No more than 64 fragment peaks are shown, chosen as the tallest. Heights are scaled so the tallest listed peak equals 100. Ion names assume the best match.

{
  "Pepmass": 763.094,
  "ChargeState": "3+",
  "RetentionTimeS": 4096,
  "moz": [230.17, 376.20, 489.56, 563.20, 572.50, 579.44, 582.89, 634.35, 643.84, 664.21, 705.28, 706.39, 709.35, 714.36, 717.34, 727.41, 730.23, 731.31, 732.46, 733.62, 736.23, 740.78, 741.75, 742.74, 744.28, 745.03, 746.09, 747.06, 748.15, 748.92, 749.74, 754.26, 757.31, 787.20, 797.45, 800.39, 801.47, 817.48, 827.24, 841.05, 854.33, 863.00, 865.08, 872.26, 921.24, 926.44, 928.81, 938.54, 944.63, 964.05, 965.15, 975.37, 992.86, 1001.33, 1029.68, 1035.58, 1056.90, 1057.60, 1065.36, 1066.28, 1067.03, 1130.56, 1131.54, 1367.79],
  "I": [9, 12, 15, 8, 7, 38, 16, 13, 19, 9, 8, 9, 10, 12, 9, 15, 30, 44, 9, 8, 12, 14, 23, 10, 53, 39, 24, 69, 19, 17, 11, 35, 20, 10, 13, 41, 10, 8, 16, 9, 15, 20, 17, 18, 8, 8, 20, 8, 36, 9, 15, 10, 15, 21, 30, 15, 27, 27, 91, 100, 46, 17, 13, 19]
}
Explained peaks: 800.39 y7 | 579.44 y8^2 | 643.84 y9^2 | 717.34 y10^2 | 944.63 y14^2 | 563.20 b3 | 634.35 b4 | 797.45 b5 | 1130.56 b8 | 744.28 b9^2 | 872.26 b12^2 | 928.81 b13^2 | 863.00 y13^2 or b12-H2O^2 | 1001.33 y15^2 or b7 | 757.31 prec-H2O^3 | 801.47 y7 isotope | 1131.54 b8 isotope
Interpretation: [+229.1629]-GIYAYGFEK[+229.1629]PSAIQ[+0.9840]QR (prob. 60%) / [+229.1629]-GIYAYGFEK[+229.1629]PSAIQQ[+0.9840]R (prob. 35%)
The fragments leave the site open.
Observed mass: 2286.260 Da

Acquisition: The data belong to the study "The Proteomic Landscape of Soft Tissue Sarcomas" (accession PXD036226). Sampled organism(s): Homo sapiens. Sample conditions: material: formalin-fixed paraffin-embedded tumour tissue; clinical group: soft tissue sarcoma; mixed: 10 sarcoma patient samples plus pooled reference; fraction: high-pH fraction 04. The proteins were cleaved with trypsin. Recorded with CID fragmentation (instrument: Orbitrap Fusion Lumos). Fragment masses are of low resolution, good to about 0.5 m/z.